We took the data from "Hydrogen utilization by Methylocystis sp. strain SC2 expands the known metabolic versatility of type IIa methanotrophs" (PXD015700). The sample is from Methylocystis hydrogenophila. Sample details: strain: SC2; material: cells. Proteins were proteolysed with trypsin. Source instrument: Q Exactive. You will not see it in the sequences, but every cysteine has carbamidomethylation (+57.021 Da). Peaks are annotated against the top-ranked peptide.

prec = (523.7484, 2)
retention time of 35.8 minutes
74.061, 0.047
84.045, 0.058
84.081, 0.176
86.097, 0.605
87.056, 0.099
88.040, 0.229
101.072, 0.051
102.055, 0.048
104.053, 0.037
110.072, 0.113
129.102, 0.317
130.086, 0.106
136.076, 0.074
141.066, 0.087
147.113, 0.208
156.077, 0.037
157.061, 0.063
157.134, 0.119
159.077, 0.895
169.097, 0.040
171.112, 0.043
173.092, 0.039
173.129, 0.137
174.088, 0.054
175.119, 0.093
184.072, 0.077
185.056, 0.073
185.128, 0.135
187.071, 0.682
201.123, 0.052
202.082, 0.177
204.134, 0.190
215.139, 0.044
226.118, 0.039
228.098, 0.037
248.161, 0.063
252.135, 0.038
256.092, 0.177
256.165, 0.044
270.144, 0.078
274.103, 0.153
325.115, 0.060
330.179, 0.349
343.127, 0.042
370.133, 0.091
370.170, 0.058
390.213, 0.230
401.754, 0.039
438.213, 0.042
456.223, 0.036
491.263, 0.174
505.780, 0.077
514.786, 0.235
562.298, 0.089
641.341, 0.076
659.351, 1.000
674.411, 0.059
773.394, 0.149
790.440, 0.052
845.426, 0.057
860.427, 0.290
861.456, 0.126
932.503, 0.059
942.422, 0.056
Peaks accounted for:
147.113	y1
204.134	y2
390.213	y3
491.263	y4
562.298	y5
659.351	y6
330.179	y6^2
773.394	y7
860.427	y8
187.071	b2
274.103	b3
129.102	y1-H2O
130.086	y1-NH3
641.341	y6-H2O
256.092	b3-H2O
370.133	b4-H2O
88.040	a1
159.077	a2
169.097	int. PA
173.092	int. AT
174.088	int. SN-CO
184.072	int. SN-H2O
202.082	int. SN
252.135	int. PAT-H2O
270.144	int. PAT
370.170	int. ASNP
456.223	int. PATW
74.061	imm(T)
84.081	imm(K-NH3)
87.056	imm(N)
Top hit: DASNPATWGK
Confidence: near certain, 99%
PTMs: none; Elemental formula: C45H67N13O16; Monoisotopic mass: 1045.4829 Da; Precursor mass error: -0.6 ppm; Backbone bonds with an ion: 8 of 9; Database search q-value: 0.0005; From protein: Protein translocase subunit SecA (secA, A0A3G8M881); Protein positions: 908-917; Measured neutral mass: 1045.482 Da